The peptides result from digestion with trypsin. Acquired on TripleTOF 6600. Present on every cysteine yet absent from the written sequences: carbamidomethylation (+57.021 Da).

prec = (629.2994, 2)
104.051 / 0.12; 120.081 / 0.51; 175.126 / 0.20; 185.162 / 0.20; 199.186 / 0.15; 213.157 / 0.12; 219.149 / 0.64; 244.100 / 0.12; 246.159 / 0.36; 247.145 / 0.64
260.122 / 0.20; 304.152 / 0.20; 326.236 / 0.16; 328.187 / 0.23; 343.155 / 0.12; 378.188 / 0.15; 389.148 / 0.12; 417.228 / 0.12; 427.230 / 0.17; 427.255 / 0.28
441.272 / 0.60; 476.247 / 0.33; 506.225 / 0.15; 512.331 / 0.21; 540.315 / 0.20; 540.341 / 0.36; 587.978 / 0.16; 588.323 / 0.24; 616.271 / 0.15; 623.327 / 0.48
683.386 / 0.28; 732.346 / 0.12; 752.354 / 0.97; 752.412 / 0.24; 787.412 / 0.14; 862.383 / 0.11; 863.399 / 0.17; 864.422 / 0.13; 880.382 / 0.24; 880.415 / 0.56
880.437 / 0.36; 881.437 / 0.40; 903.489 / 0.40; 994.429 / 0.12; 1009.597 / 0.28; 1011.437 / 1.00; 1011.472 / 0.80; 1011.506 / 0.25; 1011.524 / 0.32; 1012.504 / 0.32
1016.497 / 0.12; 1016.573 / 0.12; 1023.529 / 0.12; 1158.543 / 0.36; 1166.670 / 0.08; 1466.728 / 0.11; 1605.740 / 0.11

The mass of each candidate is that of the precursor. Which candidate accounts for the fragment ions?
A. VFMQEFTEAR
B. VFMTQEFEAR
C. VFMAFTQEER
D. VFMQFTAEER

A, VFMQEFTEAR.

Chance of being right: 99%
Interpreted peaks:
246.16,y2 +AR
476.25,y4 +TE
623.33,y5 +F
752.35,y6 +E
880.42,y7 +Q
1011.47,y8 +M
506.23,y8^2
1158.54,y9 +F
247.15,b2 +VF
378.19,b3 +M
863.40,y7-NH3
994.43,b8-H2O
219.15,a2
104.05,imm. M
120.08,imm. F